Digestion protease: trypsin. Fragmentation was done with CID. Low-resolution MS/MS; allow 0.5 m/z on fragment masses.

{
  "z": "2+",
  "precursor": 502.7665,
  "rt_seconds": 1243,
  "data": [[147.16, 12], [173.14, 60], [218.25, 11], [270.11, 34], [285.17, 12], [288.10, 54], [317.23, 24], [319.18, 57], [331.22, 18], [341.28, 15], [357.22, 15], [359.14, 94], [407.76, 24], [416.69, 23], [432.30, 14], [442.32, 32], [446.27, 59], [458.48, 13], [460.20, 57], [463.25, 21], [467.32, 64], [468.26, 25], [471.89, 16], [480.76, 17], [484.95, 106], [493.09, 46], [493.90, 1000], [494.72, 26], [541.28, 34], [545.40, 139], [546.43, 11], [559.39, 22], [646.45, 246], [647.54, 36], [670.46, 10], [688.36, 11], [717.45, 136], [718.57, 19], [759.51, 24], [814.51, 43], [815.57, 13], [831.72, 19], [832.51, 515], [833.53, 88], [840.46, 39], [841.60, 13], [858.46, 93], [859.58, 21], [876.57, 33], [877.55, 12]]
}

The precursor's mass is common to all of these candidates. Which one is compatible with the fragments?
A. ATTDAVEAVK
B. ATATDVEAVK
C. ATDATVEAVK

C = ATDATVEAVK. Looking at matched b and y ions, we get 13 for A, 13 for B and 17 for C.

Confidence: very high
Peak assignments: 147.16 is y(1) | 173.14 is b(2) | 270.11 is b(3)-H2O | 288.10 is b(3) | 317.23 is y(3) | 359.14 is b(4) | 407.76 is y(8)-H2O²⁺ | 416.69 is y(8)²⁺ | 442.32 is b(5)-H2O | 446.27 is y(4) | 460.20 is b(5) | 467.32 is y(9)²⁺ | 493.90 is p-H2O²⁺ | 541.28 is b(6)-H2O | 545.40 is y(5) | 546.43 is y(5) iso1 | 559.39 is b(6) | 646.45 is y(6) | 647.54 is y(6) iso1 | 688.36 is b(7) | 717.45 is y(7) | 718.57 is y(7) iso1 | 759.51 is b(8) | 814.51 is y(8)-H2O | 815.57 is y(8)-H2O iso1 | 832.51 is y(8) | 833.53 is y(8) iso1 | 840.46 is b(9)-H2O | 841.60 is b(9)-H2O iso1 | 858.46 is b(9) | 859.58 is b(9) iso1